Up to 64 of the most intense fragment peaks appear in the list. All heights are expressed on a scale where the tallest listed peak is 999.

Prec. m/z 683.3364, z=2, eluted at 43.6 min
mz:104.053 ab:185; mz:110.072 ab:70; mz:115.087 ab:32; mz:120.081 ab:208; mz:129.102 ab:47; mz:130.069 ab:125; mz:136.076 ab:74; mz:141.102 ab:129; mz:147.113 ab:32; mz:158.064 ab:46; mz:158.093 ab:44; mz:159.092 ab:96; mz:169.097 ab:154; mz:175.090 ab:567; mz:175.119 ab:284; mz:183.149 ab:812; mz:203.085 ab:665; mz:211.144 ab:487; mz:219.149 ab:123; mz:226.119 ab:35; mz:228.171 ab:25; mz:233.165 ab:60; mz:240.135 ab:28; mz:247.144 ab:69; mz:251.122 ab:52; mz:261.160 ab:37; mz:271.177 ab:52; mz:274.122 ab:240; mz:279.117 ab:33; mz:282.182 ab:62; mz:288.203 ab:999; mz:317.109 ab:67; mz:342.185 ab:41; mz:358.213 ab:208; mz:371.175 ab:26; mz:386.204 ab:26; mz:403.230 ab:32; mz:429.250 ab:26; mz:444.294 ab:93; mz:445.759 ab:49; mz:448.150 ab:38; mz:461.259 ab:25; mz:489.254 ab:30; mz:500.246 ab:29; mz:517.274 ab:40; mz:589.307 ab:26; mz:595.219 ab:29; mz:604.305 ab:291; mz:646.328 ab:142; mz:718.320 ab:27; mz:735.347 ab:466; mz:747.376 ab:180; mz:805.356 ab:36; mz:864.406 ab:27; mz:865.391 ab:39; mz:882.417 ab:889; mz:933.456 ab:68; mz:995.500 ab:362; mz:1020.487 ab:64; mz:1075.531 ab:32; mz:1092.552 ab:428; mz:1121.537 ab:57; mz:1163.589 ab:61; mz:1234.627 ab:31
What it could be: {"MAAPLFMSNDLR": 0.99}
PTMs: none
Chemical formula: C59H96N16O17S2
Calculated monoisotopic mass: 1364.6581 Da
Precursor error: +0.1 ppm
Backbone bonds with an ion: 11 of 11
Taxon: Homo sapiens
Fragment annotation:
175.119	y1
288.203	y2
403.230	y3
517.274	y4
604.305	y5
735.347	y6
882.417	y7
995.500	y8
1092.552	y9
1163.589	y10
1234.627	y11
203.085	b2
274.122	b3
371.175	b4
158.093	y1-NH3
271.177	y2-NH3
386.204	y3-NH3
500.246	y4-NH3
718.320	y6-NH3
864.406	y7-H2O
865.391	y7-NH3
1075.531	y9-NH3
175.090	a2
141.102	internal AP-CO
169.097	internal AP
183.149	internal PL-CO
211.144	internal PL
233.165	internal LF-CO
240.135	internal AAP
251.122	internal FM-CO
261.160	internal LF
279.117	internal FM
282.182	internal APL
317.109	internal SND
358.213	internal PLF
429.250	internal APLF
448.150	internal MSND
489.254	internal PLFM
104.053	imm M
120.081	imm F

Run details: The sample is from Homo sapiens. Sample details: clinical group: histologically normal; time: adult; material: monocytes; extract: basic reversed-phase peptide fractionation; method: basic reversed-phase fractionation, LTQ Orbitrap Velos; fraction: 01. The peptide ions were fragmented by HCD.